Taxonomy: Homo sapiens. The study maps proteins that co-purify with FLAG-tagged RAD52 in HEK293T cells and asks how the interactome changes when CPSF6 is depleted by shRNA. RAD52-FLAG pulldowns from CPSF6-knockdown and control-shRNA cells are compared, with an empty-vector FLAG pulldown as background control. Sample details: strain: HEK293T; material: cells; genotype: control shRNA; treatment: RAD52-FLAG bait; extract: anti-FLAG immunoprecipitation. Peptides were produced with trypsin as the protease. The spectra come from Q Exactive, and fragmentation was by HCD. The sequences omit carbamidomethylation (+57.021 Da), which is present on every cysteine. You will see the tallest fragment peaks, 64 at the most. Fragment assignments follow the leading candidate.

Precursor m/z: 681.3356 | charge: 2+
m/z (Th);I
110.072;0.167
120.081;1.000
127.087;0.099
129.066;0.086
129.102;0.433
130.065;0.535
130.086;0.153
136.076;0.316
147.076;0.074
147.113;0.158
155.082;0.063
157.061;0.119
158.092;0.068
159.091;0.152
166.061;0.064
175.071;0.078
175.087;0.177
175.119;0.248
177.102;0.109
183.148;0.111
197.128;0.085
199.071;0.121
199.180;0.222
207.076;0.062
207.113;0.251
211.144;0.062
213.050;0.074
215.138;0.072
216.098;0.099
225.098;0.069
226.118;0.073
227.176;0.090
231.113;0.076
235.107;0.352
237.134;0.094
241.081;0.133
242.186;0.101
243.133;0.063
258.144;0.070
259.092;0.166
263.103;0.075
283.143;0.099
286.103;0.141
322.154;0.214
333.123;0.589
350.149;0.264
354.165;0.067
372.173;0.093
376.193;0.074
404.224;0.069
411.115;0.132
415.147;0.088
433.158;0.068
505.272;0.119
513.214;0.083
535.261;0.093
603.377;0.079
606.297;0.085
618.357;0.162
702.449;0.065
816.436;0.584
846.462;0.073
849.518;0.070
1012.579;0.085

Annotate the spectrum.
175.119 [y1], 535.261 [y4], 606.297 [y5], 816.436 [y7], 175.071 [b2], 433.158 [b4], 158.092 [y1-17], 157.061 [b2-18], 286.103 [b3-18], 415.147 [b4-18], 147.076 [a2], 159.091 [immonium W]

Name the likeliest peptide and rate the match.
SSEELPLASSWR
Conf.: very strong